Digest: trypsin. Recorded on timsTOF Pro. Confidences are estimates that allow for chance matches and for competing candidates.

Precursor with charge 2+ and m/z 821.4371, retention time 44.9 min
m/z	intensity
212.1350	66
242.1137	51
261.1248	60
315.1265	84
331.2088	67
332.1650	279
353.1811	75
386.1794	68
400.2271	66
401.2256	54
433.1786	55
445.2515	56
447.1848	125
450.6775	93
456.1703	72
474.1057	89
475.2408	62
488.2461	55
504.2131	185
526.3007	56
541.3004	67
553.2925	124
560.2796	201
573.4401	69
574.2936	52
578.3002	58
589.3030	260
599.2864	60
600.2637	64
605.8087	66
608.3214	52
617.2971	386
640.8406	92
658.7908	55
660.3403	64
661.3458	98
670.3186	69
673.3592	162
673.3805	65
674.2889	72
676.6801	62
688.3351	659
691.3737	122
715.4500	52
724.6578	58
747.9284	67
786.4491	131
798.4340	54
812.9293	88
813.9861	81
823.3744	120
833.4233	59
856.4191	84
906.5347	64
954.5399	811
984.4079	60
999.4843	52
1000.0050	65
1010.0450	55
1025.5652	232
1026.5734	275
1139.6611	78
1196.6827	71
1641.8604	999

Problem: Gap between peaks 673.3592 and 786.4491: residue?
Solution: With a residue mass of 113.0841, leucine or isoleucine (L/I) matches the gap of 113.0899.

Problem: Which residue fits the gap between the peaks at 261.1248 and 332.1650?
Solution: Between the peaks lies a gap of 71.0402, matching alanine (A), for which the residue mass is 71.0371.

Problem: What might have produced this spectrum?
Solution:
1. M[Oxidation]LADGIAPAIIDNVGR | very high

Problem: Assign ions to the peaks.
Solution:
| m/z | ion |
|---|---|
| 331.2088 | y(3) |
| 445.2515 | y(4) |
| 560.2796 | y(5) |
| 673.3592 | y(6) |
| 786.4491 | y(7) |
| 954.5399 | y(9) |
| 1025.5652 | y(10) |
| 691.3737 | y(14)(2+) |
| 747.9284 | y(15)(2+) |
| 261.1248 | b(2) |
| 332.1650 | b(3) |
| 447.1848 | b(4) |
| 504.2131 | b(5) |
| 617.2971 | b(6) |
| 688.3351 | b(7) |
| 856.4191 | b(9) |
| 599.2864 | b(6)-H2O |
| 670.3186 | b(7)-H2O |
| 589.3030 | a(6) |
| 660.3403 | a(7) |
| 812.9293 | prec-NH3(2+) |
| 1641.8604 | prec |
| 1026.5734 | y(10) iso1 |

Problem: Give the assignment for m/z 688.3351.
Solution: m/z 688.3351 represents b(7), namely the first 7 residues (MLADGIA), charge 1+.

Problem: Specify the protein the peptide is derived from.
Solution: Multifunctional fatty acid oxidation complex subunit alpha FadJ (CCNA_00074, A0A0H3C4F3), residues 523 to 538.

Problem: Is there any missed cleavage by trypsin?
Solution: No missed sites.